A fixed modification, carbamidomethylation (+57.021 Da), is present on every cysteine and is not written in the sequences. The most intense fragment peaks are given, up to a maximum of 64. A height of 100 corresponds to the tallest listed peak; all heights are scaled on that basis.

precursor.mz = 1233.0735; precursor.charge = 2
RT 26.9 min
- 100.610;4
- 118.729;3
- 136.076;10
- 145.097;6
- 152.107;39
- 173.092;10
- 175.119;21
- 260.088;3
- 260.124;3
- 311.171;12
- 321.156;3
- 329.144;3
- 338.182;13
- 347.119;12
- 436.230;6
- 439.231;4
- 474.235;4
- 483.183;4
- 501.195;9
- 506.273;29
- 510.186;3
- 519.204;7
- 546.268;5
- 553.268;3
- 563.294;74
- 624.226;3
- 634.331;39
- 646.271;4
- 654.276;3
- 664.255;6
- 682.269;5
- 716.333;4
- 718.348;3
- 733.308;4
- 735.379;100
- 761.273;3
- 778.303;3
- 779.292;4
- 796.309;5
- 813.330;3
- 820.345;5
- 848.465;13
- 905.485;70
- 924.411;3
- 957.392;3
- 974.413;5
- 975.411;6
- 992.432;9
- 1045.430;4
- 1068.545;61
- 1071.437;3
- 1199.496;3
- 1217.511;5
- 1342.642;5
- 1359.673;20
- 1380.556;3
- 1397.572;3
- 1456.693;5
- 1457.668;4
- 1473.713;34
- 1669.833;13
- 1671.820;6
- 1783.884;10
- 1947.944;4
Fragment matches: 175.119 (y1) | 338.182 (y2) | 506.273 (y4) | 563.294 (y5) | 634.331 (y6) | 735.379 (y7) | 848.465 (y8) | 905.485 (y9) | 1068.545 (y10) | 1359.673 (y12) | 1473.713 (y13) | 1669.833 (y14) | 1783.884 (y15) | 173.092 (b2) | 260.124 (b3) | 519.204 (b6) | 682.269 (b7) | 796.309 (b8) | 992.432 (b9) | 321.156 (y2-NH3) | 546.268 (y5-NH3) | 718.348 (y7-NH3) | 1342.642 (y12-NH3) | 1456.693 (y13-NH3) | 329.144 (b4-H2O) | 501.195 (b6-H2O) | 664.255 (b7-H2O) | 778.303 (b8-H2O) | 779.292 (b8-NH3) | 974.413 (b9-H2O) | 975.411 (b9-NH3) | 1217.511 (b11-NH3) | 145.097 (a2) | 654.276 (a7) | 260.088 (int(SGD)) | 311.171 (int(NK[Crotonyl])) | 347.119 (int(SSGD)) | 439.231 (int(K[Crotonyl]NQ)) | 474.235 (int(YNK[Crotonyl])) | 136.076 (Imm-Y)
Candidates, best first:
1. TASSGDYNK[Crotonyl]NQYYGITAGPAYR | 0.99
Monoisotopic mass: 2464.1295 Da
Precursor mass error: +1.2 ppm
Explained intensity: 84%
Protein: Outer membrane protein X (ompX, P0A919)
Position in protein: 74-95
Observed mass: 2464.132 Da
Order taken from the database: T1-A2, S4-D6, Q11-Y12, P19-A20

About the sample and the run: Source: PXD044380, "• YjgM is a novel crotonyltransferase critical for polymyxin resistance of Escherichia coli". Source species: Escherichia coli. Sample details: material: whole-cell protein; genotype: wild type; extract: crotonyl-lysine peptide enrichment. Digestion protease: trypsin. Run on Q Exactive, fragmented with HCD.